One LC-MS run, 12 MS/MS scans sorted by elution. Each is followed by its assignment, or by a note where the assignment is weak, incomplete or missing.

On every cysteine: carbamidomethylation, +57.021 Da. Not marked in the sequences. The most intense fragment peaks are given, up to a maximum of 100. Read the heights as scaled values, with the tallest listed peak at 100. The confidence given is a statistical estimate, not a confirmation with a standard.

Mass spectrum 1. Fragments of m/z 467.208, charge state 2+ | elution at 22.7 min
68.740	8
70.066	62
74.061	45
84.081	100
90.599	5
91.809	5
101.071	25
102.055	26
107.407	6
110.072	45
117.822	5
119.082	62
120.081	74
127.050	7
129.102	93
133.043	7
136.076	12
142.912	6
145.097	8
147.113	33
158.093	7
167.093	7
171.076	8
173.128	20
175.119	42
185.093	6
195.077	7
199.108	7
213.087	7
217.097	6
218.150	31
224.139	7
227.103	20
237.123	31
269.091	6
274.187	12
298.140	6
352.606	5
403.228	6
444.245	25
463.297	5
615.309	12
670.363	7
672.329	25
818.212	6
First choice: TCGPDEVR, probable, 85%; alternatively another sequence or form, unlikely, 15%
Matched peaks: 70.066 (immonium P) | 74.061 (a1) | 102.055 (immonium E) | 133.043 (immonium C(cam)) | 158.093 (y1-NH3) | 175.119 (y1) | 274.187 (y2) | 403.228 (y3) | 615.309 (y5) | 672.329 (y6)

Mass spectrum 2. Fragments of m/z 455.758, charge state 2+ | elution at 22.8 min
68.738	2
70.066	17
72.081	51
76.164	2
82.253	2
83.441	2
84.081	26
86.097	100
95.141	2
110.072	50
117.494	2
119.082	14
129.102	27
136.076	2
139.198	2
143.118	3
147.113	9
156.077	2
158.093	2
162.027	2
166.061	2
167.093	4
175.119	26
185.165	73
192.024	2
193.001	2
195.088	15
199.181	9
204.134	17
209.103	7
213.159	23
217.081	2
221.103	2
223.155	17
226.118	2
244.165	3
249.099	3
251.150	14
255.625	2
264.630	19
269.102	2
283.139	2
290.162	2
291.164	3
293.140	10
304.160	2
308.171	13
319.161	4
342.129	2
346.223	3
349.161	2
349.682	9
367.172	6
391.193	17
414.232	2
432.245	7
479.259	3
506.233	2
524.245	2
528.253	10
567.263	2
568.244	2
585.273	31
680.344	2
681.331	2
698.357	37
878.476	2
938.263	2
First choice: VILGHSER, confident, 99%
Matched peaks: 72.081 (immonium V) | 86.097 (immonium L/I) | 110.072 (immonium H) | 158.093 (y1-NH3) | 167.093 (internal GH-CO) | 175.119 (y1) | 185.165 (a2) | 195.088 (internal GH) | 213.159 (b2) | 217.081 (internal SE) | 255.625 (y4-H2O++) | 264.630 (y4++) | 293.140 (y5++) | 304.160 (y2) | 308.171 (internal LGH) | 349.682 (y6++) | 391.193 (y3) | 528.253 (y4) | 567.263 (y5-H2O) | 568.244 (y5-NH3) | 585.273 (y5) | 680.344 (y6-H2O) | 681.331 (y6-NH3) | 698.357 (y6)

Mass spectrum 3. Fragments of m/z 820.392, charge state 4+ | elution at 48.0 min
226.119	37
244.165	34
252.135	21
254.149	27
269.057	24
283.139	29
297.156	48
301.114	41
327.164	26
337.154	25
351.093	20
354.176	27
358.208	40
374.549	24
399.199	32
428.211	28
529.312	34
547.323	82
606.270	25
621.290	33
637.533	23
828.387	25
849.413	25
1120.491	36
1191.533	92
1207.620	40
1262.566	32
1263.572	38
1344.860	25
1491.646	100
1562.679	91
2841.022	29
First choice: KFATVPTGGASSAAAGAAGAAAGGDAAEEEKEEEAK with an M+1 precursor, possible, 60%; alternatively another sequence or form, possible, 40%
Matched peaks: 301.114 (internal AGGD) | 529.312 (b5-H2O) | 547.323 (b5) | 1120.491 (y9) | 1191.533 (y10) | 1262.566 (y11) | 1263.572 (y11 isotope) | 1491.646 (y14) | 1562.679 (y15)

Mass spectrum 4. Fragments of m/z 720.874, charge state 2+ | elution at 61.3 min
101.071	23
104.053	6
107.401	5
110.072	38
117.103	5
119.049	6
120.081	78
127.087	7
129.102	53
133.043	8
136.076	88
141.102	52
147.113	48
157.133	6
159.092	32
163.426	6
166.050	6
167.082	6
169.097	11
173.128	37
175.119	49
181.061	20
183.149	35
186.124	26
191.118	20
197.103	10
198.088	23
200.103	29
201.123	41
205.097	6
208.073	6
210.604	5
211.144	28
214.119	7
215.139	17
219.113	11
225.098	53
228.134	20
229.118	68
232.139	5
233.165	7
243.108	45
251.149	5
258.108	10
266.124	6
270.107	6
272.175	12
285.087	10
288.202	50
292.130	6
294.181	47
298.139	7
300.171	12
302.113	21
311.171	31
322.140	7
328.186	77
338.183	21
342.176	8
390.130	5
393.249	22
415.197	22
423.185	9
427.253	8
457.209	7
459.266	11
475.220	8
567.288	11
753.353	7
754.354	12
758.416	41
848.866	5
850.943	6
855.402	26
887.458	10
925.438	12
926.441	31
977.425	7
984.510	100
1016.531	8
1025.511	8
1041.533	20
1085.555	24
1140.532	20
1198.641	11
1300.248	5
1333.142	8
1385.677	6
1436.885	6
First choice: QNITPEGLENIGR, confident, 99%
Matched peaks: 101.071 (a1) | 175.119 (y1) | 225.098 (b2-H2O) | 232.139 (y2) | 243.108 (b2) | 338.183 (b3-H2O) | 459.266 (y4) | 758.416 (y7) | 887.458 (y8) | 984.510 (y9) | 1085.555 (y10) | 1198.641 (y11)

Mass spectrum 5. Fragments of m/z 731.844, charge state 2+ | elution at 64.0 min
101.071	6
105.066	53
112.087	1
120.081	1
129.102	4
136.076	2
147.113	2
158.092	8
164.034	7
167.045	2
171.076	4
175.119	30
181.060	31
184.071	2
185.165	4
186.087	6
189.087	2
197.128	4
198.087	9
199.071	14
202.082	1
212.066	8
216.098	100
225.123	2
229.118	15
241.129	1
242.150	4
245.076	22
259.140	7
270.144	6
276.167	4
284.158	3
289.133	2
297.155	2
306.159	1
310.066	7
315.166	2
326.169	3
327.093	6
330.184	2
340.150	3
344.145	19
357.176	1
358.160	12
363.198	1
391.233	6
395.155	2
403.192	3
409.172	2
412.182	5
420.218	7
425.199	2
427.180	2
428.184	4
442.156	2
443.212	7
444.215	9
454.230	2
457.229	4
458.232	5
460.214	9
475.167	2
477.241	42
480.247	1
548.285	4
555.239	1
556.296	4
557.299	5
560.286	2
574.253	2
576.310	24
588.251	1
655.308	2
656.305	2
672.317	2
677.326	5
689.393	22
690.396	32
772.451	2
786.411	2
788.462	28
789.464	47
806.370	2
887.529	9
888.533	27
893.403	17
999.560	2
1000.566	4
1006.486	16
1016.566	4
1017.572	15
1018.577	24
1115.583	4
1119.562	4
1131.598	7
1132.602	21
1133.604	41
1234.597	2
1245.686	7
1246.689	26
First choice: NNDIISEEEIMR, probable, 90%
Matched peaks: 112.087 (immonium R-NH3) | 158.092 (y1-NH3) | 175.119 (y1) | 212.066 (b2-NH3) | 289.133 (y2-NH3) | 306.159 (y2) | 327.093 (b3-NH3) | 548.285 (y4) | 560.286 (y9++) | 677.326 (y5) | 806.370 (y6) | 893.403 (y7) | 1006.486 (y8) | 1119.562 (y9) | 1234.597 (y10)

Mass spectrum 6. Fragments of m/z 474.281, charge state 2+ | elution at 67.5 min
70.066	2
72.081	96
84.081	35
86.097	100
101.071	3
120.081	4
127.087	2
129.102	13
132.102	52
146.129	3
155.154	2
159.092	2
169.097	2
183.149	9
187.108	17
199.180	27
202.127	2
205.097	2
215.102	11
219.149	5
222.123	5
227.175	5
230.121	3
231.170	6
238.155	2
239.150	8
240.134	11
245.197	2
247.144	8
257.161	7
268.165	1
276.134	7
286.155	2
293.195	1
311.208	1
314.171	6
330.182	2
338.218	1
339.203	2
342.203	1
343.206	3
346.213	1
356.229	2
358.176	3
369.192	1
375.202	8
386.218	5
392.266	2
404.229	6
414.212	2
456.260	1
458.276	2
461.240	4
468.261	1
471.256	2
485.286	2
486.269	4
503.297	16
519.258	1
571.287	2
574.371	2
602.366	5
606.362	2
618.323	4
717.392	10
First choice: KQFVVDVL, confident, 99%
Matched peaks: 72.081 (immonium V) | 84.081 (immonium K-NH3) | 86.097 (immonium L/I) | 101.071 (immonium Q) | 120.081 (immonium F) | 132.102 (y1) | 187.108 (internal VD-CO) | 215.102 (internal VD) | 219.149 (internal FV-CO) | 231.170 (y2) | 239.150 (b2-H2O) | 240.134 (b2-NH3) | 247.144 (internal FV) | 257.161 (b2) | 276.134 (internal QF) | 314.171 (internal VVD) | 346.213 (internal FVV) | 375.202 (internal QFV) | 386.218 (b3-H2O) | 404.229 (b3) | 461.240 (internal FVVD) | 485.286 (b4-H2O) | 486.269 (b4-NH3) | 503.297 (b4) | 574.371 (a5) | 602.366 (b5) | 717.392 (b6)

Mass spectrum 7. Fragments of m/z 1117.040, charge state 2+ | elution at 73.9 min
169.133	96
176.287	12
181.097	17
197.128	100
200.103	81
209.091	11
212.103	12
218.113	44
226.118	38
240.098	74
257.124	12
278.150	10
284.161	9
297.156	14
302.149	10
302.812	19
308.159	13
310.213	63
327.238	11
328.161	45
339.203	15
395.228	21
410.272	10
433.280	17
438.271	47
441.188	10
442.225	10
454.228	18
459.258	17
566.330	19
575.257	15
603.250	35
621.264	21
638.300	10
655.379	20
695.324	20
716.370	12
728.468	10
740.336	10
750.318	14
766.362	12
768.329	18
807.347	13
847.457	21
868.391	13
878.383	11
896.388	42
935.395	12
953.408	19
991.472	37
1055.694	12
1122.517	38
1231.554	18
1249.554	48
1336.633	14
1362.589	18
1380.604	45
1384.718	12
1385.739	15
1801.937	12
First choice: EEPQHFGAGPAQMPTPVLQQA, probable, 90%
Matched peaks: 200.103 (y2-H2O) | 218.113 (y2) | 226.118 (internal AGP) | 297.156 (internal PAQ) | 310.213 (internal PVL) | 328.161 (y3-H2O) | 395.228 (internal PTPV) | 438.271 (internal PVLQ) | 442.225 (y4-NH3) | 459.258 (y4) | 566.330 (internal PVLQQ) | 603.250 (b5-H2O) | 621.264 (b5) | 638.300 (internal PQHFGA) | 655.379 (y6) | 740.336 (a6) | 750.318 (b6-H2O) | 768.329 (b6) | 807.347 (b7-H2O) | 868.391 (a8) | 878.383 (b8-H2O) | 896.388 (b8) | 935.395 (b9-H2O) | 953.408 (b9) | 1231.554 (b12-H2O) | 1249.554 (b12) | 1362.589 (b13-H2O) | 1380.604 (b13)

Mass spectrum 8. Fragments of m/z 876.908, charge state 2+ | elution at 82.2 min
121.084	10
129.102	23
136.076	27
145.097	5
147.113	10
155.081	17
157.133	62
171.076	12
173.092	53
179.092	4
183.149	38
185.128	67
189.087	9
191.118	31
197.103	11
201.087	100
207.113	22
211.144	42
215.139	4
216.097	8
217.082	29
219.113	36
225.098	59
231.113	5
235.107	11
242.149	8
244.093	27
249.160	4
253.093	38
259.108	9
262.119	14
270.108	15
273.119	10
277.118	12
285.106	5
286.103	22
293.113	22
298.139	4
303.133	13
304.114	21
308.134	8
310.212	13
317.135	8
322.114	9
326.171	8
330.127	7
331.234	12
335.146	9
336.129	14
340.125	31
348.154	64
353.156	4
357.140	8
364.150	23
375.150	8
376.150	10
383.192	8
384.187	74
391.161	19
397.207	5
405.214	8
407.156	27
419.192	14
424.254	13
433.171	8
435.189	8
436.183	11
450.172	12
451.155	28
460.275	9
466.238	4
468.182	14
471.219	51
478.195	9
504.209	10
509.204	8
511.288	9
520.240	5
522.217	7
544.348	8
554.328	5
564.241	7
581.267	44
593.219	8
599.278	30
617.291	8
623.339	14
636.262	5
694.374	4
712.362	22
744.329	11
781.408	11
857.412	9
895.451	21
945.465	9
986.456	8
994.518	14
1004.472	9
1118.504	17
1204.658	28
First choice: LATDSFNEYIQSHDL, confident, 99%
Matched peaks: 136.076 (immonium Y) | 157.133 (a2) | 185.128 (b2) | 286.103 (internal TDS-H2O) | 304.114 (internal TDS) | 322.114 (internal SHD-H2O) | 335.146 (internal QSH-H2O) | 340.125 (internal SHD) | 353.156 (internal QSH) | 375.150 (internal ATDS) | 383.192 (b4-H2O) | 384.187 (y3) | 391.161 (internal FNE) | 405.214 (internal YIQ) | 407.156 (internal NEY) | 466.238 (internal IQSH) | 468.182 (internal QSHD) | 471.219 (y4) | 478.195 (internal SFNE) | 520.240 (internal NEYI) | 581.267 (y5-H2O) | 599.278 (y5) | 617.291 (b6-H2O) | 712.362 (y6) | 857.412 (y7-H2O) | 986.456 (y8-H2O) | 1004.472 (y8) | 1118.504 (y9)

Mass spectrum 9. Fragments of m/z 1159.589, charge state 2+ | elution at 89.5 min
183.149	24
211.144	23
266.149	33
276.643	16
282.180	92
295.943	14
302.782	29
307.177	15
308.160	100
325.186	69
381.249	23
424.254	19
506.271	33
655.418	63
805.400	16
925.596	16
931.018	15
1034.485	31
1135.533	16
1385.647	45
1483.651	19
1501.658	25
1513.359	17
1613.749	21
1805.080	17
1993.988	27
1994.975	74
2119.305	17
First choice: NPIPIAVLDSYTPSTNEPYAR, probable, 90%
Matched peaks: 183.149 (internal PI-CO) | 211.144 (internal PI) | 282.180 (internal PIA) | 307.177 (b3-H2O) | 308.160 (b3-NH3) | 325.186 (b3) | 381.249 (internal PIAV) | 506.271 (y4) | 1034.485 (y9) | 1135.533 (y10) | 1385.647 (y12) | 1483.651 (y13-NH3) | 1613.749 (y14) | 1993.988 (y18)

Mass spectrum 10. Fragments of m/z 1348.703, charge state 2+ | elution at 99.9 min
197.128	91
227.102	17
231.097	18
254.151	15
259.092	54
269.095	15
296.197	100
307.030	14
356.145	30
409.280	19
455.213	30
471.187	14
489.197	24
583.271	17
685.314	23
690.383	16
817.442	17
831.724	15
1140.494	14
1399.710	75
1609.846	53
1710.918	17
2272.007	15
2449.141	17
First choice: EEFTPVVLATPIPEEVQQAQTEIK, possible, 60%; alternatively another sequence or form, possible, 40%
Matched peaks: 231.097 (a2) | 259.092 (b2) | 296.197 (internal PVV) | 356.145 (internal PEE) | 409.280 (internal PVVL) | 455.213 (internal PEEV) | 489.197 (b4-H2O) | 583.271 (internal PEEVQ) | 685.314 (b6-H2O) | 817.442 (y7) | 1399.710 (y12) | 1609.846 (y14)

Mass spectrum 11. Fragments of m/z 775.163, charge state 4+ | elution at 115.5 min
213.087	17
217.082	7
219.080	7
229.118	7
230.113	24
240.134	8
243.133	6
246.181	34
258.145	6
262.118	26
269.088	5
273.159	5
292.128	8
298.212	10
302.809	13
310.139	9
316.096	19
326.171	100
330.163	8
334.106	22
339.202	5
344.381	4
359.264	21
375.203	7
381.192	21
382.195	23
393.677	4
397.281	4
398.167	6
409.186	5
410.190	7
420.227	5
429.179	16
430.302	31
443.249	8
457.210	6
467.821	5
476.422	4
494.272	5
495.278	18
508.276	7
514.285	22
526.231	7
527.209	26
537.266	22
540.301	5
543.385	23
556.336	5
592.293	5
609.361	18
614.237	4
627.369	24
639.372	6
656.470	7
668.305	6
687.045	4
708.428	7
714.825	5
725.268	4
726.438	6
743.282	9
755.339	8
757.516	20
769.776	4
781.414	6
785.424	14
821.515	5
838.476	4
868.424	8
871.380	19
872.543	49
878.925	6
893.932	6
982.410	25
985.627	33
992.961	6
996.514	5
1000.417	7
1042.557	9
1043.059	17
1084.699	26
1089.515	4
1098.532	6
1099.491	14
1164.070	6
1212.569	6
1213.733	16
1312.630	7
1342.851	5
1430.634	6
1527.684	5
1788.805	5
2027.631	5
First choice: QTPIDMSLKPNDAESEKEVIDTILALVK, probable, 90%
Matched peaks: 213.087 (b2-NH3) | 230.113 (b2) | 246.181 (y2) | 298.212 (internal ILA) | 310.139 (b3-NH3) | 316.096 (internal DMS-H2O) | 326.171 (internal PID) | 330.163 (internal IDT) | 334.106 (internal DMS) | 359.264 (y3) | 397.281 (internal LALV) | 398.167 (internal PNDA) | 430.302 (y4) | 443.249 (internal IDTI) | 457.210 (internal PIDM) | 527.209 (internal PNDAE) | 537.266 (b5-H2O) | 543.385 (y5) | 614.237 (internal PNDAES) | 656.470 (y6) | 668.305 (b6-H2O) | 755.339 (b7-H2O) | 757.516 (y7) | 868.424 (b8-H2O) | 872.543 (y8) | 985.627 (y9) | 996.514 (b9-H2O) | 1042.557 (y19++) | 1043.059 (y19++ isotope) | 1084.699 (y10) | 1213.733 (y11)

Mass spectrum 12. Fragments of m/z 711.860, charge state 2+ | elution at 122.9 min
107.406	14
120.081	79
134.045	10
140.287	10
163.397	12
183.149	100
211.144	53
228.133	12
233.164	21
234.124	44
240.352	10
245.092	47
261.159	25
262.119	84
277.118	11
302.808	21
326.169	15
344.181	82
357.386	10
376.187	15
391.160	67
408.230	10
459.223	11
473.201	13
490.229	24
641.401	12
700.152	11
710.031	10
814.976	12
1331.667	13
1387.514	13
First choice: NFEVLFLTDPID, probable, 85%; alternatively another sequence or form, unlikely, 15%
Matched peaks: 120.081 (immonium F) | 134.045 (y1) | 183.149 (internal PI-CO) | 211.144 (internal PI) | 233.164 (internal LF-CO) | 234.124 (a2) | 245.092 (b2-NH3) | 261.159 (internal LF) | 262.119 (b2) | 277.118 (internal FE) | 326.169 (y3-H2O) | 344.181 (y3) | 376.187 (internal FEV) | 391.160 (b3) | 473.201 (b4-NH3) | 490.229 (b4)

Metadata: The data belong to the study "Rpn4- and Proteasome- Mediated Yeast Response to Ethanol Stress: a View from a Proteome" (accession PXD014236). Source species: Saccharomyces cerevisiae. Baker's yeast strains (wild type, RPN4 deletion, and reduced-proteasome PRE1 promoter mutant) were exposed briefly to ethanol. The proteomes were compared to see how the ubiquitin-proteasome system and Rpn4 shape the ethanol stress response. The sample: medium: YPD. Digestion: trypsin. Recorded on Q Exactive HF.